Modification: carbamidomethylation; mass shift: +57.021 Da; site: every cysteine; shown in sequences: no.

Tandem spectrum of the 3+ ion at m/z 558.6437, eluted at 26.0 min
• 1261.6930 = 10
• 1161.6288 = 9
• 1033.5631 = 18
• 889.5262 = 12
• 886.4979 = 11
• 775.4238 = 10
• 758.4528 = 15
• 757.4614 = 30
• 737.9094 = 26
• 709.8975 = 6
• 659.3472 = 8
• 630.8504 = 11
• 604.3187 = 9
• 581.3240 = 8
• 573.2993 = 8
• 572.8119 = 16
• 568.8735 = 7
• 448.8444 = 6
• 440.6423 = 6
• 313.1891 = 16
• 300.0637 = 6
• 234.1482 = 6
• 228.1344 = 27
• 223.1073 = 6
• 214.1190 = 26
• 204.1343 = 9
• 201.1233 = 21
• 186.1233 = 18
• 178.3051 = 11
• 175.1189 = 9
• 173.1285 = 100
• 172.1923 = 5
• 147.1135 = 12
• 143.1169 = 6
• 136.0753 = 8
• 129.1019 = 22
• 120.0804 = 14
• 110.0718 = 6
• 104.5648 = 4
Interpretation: TVNVVQFEPSKGAIGK
Conf.: near certain
Could also be: -
Elemental formula: C75H124N20O23
Theoretical neutral mass: 1672.9148 Da
Share of listed intensity explained: 63%
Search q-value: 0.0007
Protein: Glycine--tRNA ligase (GARS1, P41250)
Location: 491-506
Organism: Homo sapiens
Neutral mass: 1672.909 Da
Order not fixed by the main ion series: T1-V2, N3-V4, P9-I14
Ions assigned:
• 1261.6930 = 10 = ?
• 1161.6288 = 9 = y11
• 1033.5631 = 18 = y10
• 889.5262 = 12 = ?
• 886.4979 = 11 = y9
• 775.4238 = 10 = ?
• 758.4528 = 15 = ?
• 757.4614 = 30 = y8
• 737.9094 = 26 = ?
• 709.8975 = 6 = ?
• 659.3472 = 8 = ?
• 630.8504 = 11 = y12^2+
• 604.3187 = 9 = ?
• 581.3240 = 8 = y11^2+
• 573.2993 = 8 = ?
• 572.8119 = 16 = ?
• 568.8735 = 7 = ?
• 448.8444 = 6 = ?
• 440.6423 = 6 = ?
• 313.1891 = 16 = int VNV
• 300.0637 = 6 = ?
• 234.1482 = 6 = ?
• 228.1344 = 27 = int VQ
• 223.1073 = 6 = ?
• 214.1190 = 26 = int VN
• 204.1343 = 9 = y2
• 201.1233 = 21 = b2
• 186.1233 = 18 = y2-H2O
• 178.3051 = 11 = ?
• 175.1189 = 9 = ?
• 173.1285 = 100 = a2
• 172.1923 = 5 = ?
• 147.1135 = 12 = y1
• 143.1169 = 6 = ?
• 136.0753 = 8 = ?
• 129.1019 = 22 = y1-H2O
• 120.0804 = 14 = immonium F
• 110.0718 = 6 = ?
• 104.5648 = 4 = ?

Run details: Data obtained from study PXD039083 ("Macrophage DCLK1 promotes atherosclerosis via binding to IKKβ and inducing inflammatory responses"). Organism: Homo sapiens. Sample conditions: strain: HEK293T; material: cell lysate immunoprecipitate; genotype: Flag-DCLK1 overexpression; extract: co-immunoprecipitation. Proteins were proteolysed with trypsin. Spectra from Q Exactive Plus, fragmentation method HCD.